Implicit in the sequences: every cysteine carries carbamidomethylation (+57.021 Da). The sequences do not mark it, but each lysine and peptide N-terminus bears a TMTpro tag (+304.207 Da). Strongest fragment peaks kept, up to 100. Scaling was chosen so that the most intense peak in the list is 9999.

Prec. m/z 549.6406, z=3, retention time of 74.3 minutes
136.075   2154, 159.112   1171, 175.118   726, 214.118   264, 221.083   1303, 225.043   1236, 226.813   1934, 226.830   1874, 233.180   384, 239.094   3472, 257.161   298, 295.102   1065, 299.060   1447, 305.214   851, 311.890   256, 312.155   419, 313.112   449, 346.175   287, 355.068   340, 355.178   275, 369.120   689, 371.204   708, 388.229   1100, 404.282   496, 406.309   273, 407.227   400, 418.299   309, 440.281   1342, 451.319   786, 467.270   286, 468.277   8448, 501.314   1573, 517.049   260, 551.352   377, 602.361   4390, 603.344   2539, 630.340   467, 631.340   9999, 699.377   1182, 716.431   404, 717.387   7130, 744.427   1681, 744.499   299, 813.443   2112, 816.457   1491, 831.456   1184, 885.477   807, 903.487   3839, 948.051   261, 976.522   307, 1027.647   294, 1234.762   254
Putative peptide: YYISVDTLNVR (confident)
Modified residues: only the fixed ones
Molecular formula: C69[13C]7H120N16[15N]2O22
Calculated mass: 1645.9000 Da
Mass error: -0.0 ppm
Bonds covered: 9 of 10
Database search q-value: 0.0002
From protein: SH3b domain-containing protein (Bd0886, Q6MPG8)
Position in protein: 50-60
Residues the ladder does not order: N9-V10
Fragment ions: 136.075 = immonium Y; 175.118 = y_1; 214.118 = internal-NV; 257.161 = y_2-17; 305.214 = tag ion; 371.204 = y_3-17; 388.229 = y_3; 440.281 = a_1; 468.277 = b_1; 501.314 = y_4; 602.361 = y_5; 603.344 = a_2; 631.340 = b_2; 699.377 = y_6-18; 716.431 = a_3; 717.387 = y_6; 744.427 = b_3; 813.443 = b_4-18; 816.457 = y_7; 831.456 = b_4; 885.477 = y_8-18; 903.487 = y_8

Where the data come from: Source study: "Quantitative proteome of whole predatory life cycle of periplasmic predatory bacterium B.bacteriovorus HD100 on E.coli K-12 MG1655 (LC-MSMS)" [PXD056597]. The sample derives from Bdellovibrio bacteriovorus HD100. Conditions of this sample: strain: HD100 and K-12 MG1655; material: cell pellet; genotype: wild type; medium: Ca/HEPES buffer. The protein sample was treated with trypsin for digestion. The mass spectrometer was Orbitrap Fusion Lumos.